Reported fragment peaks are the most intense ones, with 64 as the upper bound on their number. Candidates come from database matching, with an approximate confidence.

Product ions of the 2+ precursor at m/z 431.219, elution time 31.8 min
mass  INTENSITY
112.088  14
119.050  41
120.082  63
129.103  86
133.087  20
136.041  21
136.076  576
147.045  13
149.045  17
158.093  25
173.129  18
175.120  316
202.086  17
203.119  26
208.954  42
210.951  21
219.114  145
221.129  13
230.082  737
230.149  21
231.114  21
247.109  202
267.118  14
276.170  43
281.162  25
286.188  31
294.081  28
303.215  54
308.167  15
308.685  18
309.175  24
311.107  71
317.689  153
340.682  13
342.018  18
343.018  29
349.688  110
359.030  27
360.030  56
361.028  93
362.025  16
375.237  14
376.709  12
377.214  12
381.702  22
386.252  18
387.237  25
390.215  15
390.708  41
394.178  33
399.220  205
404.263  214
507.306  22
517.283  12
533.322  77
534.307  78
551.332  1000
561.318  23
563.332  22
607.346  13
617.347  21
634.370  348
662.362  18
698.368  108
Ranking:
  YM[+15.9949]FTKR (confidence 0.99)
PTMs: oxidation on M2
Intensity explained: 67%
Assignments: 112.088 Imm-R-NH3; 120.082 Imm-F; 136.076 Imm-Y; 158.093 y(1)-NH3; 175.120 y(1); 230.149 int. TK; 247.109 b(2)-CH4SO; 276.170 y(4)++; 286.188 y(2)-NH3; 303.215 y(2); 311.107 b(2); 317.689 y(5)-CH4SO++; 340.682 y(5)-H2O++; 349.688 y(5)++; 386.252 y(3)-H2O; 387.237 y(3)-NH3; 394.178 b(3)-CH4SO; 399.220 parent-CH4SO++; 404.263 y(3); 533.322 y(4)-H2O; 534.307 y(4)-NH3; 551.332 y(4); 634.370 y(5)-CH4SO; 698.368 y(5)

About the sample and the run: Species sampled: Homo sapiens. Fragmented using HCD.